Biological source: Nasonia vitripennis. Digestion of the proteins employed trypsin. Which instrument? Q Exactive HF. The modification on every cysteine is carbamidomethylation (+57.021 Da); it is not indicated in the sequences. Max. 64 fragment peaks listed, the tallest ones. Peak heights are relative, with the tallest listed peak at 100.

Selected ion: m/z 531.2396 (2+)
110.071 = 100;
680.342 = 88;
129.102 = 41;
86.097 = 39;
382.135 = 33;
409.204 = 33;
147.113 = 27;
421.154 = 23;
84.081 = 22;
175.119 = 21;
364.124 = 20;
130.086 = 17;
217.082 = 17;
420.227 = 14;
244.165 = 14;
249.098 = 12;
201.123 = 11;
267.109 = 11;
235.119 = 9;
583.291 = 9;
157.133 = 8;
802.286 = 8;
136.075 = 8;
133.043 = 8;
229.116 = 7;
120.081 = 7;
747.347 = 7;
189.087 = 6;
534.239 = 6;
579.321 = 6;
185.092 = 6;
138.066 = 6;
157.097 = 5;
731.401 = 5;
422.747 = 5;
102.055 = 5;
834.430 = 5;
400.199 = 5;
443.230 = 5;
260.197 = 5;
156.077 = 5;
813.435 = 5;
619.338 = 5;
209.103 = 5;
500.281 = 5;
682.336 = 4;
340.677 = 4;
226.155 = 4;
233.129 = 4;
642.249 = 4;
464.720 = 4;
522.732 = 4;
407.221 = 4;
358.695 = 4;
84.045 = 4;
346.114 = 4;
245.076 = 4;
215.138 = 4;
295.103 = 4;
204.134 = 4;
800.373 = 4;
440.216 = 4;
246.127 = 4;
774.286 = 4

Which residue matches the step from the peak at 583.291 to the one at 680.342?
A difference of 97.051 is observed; it matches proline (P), residue mass 97.053.

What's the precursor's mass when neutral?
The value is 1060.465 Da, the product of (m/z − 1.00728) and 2.

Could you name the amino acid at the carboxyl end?
Lysine (K).

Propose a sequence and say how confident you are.
DEHPYCIK, almost certain, 99%

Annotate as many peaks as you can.
Imm-H	110.071
y5	680.342
y1-H2O	129.102
Imm-L/I	86.097
b3	382.135
y6++	409.204
y1	147.113
int(PYC)	421.154
Imm-K-NH3	84.081
b3-H2O	364.124
y1-NH3	130.086
a2	217.082
y3	420.227
int(EH-H2O)	249.098
int(EH)	267.109
int(HP)	235.119
y4	583.291
b6	802.286
Imm-Y	136.075
Imm-C(cam)	133.043
int(PYCI)	534.239
Imm-E	102.055
y2	260.197
y5++	340.677
b5	642.249
y7-H2O++	464.720
Imm-E-H2O	84.045
b2	245.076
y6-NH3	800.373
a6	774.286

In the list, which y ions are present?
y1, y2, y3, y4, y5 and y6.

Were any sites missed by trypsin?
Zero missed sites.